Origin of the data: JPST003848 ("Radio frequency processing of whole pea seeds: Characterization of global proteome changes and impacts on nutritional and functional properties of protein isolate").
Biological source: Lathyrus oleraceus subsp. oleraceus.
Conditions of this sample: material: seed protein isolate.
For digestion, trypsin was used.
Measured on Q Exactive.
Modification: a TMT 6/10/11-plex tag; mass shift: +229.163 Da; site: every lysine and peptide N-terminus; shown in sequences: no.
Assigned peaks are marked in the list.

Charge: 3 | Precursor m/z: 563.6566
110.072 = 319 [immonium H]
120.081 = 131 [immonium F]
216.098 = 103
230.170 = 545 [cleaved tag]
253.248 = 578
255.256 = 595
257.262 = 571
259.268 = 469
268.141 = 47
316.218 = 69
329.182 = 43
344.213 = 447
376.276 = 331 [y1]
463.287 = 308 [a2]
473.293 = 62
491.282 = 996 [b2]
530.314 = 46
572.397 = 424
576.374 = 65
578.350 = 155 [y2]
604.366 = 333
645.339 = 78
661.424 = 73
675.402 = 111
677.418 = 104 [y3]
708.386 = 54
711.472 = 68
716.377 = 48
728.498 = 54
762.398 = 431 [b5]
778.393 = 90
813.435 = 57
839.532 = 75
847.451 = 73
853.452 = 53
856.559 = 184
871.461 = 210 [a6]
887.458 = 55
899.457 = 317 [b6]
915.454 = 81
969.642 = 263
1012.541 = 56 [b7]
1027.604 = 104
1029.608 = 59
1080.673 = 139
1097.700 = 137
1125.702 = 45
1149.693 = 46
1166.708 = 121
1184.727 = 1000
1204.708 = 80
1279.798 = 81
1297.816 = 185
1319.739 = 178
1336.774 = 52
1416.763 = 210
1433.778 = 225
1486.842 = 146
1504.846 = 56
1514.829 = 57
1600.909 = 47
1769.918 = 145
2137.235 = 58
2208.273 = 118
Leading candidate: FNVGDHLVW(ox)K [good]
Elemental formula: C74[13C]8H123N17[15N]2O19
Calculated monoisotopic mass: 1687.9452 Da
Precursor error: +1.7 ppm
Explained intensity: 31%
Bonds covered: 6 of 9
Protein: Phytocyanin domain-containing protein (KIW84_051134, A0A9D4WNC8)
Species: Pisum sativum
Observed mass: 1687.948 Da